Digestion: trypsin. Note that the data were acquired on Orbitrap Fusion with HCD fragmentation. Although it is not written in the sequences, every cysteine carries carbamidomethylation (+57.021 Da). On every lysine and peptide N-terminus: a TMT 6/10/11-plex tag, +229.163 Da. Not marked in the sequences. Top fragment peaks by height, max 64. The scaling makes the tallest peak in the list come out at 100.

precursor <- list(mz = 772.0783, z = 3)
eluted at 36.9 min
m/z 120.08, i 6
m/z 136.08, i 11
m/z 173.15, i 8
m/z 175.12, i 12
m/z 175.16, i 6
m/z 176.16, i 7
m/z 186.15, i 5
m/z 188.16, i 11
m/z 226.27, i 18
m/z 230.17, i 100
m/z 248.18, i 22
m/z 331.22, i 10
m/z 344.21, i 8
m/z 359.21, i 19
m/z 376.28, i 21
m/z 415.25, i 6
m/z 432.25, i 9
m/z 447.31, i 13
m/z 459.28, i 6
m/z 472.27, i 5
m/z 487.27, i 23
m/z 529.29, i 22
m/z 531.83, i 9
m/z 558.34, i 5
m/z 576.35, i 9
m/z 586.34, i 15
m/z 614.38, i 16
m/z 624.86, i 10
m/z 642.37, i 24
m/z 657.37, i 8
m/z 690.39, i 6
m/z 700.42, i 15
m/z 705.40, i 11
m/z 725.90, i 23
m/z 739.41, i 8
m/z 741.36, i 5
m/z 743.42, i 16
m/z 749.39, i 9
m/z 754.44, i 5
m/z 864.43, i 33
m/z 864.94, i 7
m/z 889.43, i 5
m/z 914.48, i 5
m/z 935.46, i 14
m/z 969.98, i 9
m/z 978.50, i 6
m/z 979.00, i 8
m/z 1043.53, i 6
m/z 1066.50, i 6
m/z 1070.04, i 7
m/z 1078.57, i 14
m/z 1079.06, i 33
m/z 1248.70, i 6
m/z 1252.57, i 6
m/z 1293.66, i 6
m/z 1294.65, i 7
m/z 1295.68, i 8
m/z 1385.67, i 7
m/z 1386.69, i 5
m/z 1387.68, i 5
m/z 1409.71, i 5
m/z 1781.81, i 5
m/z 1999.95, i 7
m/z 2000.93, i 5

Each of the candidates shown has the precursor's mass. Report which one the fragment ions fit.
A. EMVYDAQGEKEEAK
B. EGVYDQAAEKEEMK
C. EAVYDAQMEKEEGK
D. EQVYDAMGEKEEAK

The answer is D.

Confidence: 0.99
Annotation: 136.08 is Y immonium | 230.17 is cleaved tag | 331.22 is a1+ | 359.21 is b1+ | 376.28 is y1+ | 447.31 is y2+ | 459.28 is a2+ | 487.27 is b2+ | 531.83 is y5++ | 558.34 is a3+ | 576.35 is y3+ | 586.34 is b3+ | 624.86 is y7++ | 690.39 is y8++ | 705.40 is y4+ | 725.90 is y9++ | 749.39 is b4+ | 864.43 is b5+ | 864.94 is y11++ | 914.48 is y12++ | 935.46 is b6+ | 969.98 is b13++ | 978.50 is y13++ | 979.00 is y13++ isotope | 1066.50 is b7+ | 1248.70 is y7+ | 1252.57 is b9+